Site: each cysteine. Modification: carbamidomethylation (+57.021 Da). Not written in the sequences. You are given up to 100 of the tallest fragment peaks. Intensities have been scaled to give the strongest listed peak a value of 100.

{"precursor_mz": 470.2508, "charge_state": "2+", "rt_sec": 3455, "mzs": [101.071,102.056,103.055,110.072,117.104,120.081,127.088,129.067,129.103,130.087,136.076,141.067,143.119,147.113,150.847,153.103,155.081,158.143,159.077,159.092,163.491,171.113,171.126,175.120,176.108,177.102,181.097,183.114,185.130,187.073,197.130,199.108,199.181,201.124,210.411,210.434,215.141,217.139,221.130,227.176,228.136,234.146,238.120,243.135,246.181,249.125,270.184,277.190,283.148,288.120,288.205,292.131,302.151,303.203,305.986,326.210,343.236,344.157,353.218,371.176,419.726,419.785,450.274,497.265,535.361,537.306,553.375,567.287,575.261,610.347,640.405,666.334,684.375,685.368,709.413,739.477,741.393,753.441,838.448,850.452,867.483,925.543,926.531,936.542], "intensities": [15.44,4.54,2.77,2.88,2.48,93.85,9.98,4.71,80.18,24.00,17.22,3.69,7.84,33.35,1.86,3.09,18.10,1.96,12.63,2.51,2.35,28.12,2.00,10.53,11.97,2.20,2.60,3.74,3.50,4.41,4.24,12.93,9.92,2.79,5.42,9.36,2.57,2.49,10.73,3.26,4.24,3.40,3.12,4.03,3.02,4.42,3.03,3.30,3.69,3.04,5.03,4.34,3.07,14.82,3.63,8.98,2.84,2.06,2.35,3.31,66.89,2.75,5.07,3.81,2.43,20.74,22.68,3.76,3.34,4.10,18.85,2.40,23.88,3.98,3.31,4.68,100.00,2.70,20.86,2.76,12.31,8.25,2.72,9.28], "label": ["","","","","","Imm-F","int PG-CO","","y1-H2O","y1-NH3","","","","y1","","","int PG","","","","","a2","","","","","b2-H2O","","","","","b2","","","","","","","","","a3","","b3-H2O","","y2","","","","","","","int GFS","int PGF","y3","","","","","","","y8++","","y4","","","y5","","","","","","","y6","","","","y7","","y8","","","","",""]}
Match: TPGFSFGVK
P(correct): 99%
Calculated monoisotopic mass: 938.4862 Da
Matched intensity: 63%
Cleavages seen: 8 of 8
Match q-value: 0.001
Source protein: Butyryl-CoA dehydrogenase (bcd2, Q18AQ1)
Specificity: one end was not made by the enzyme

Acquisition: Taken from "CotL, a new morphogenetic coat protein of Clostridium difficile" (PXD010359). Organism: Clostridioides difficile 630. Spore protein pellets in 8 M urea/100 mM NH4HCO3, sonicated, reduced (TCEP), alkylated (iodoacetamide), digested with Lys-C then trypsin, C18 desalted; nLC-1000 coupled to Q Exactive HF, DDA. Sample conditions: strain: 630; material: spores; extract: total spore proteins, urea 8 M. Protease used: trypsin. Spectra from Q Exactive HF, fragmentation method HCD.